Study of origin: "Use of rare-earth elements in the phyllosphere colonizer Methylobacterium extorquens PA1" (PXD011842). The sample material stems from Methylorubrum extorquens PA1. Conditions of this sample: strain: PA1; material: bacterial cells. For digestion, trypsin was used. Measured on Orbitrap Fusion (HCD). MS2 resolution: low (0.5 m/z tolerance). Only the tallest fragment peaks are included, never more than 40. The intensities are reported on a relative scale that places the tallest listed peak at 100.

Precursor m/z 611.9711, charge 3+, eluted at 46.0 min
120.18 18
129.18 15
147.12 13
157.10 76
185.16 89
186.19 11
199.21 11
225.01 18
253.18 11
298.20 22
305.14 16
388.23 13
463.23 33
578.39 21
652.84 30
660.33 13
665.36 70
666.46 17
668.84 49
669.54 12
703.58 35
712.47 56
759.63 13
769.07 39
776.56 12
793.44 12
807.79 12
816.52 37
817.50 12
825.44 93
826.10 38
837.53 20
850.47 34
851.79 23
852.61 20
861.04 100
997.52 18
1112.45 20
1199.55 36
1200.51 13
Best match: IALLSHSDFGQSDSASAK (confident)
Modified residues: none; Calculated monoisotopic mass: 1832.8905 Da; Mass error: +0.6 ppm; Measured neutral mass: 1832.891 Da; Stretches of unproven order: S14-A15, S16-A17
Ion assignments:
147.12 y1 +K
305.14 y3 +SA
463.23 y5 +SA
578.39 y6 +D
665.36 y7 +S
793.44 y8 +Q
850.47 y9 +G
997.52 y10 +F
1112.45 y11 +D
1199.55 y12 +S
668.84 y13++ +H
712.47 y14++ +S
769.07 y15++ +L
825.44 y16++ +L
861.04 y17++ +A
185.16 b2 +IA
298.20 b3 +L
837.53 b8
129.18 y1-H2O
157.10 a2
120.18 imm(F)
666.46 y7 iso1
1200.51 y12 iso1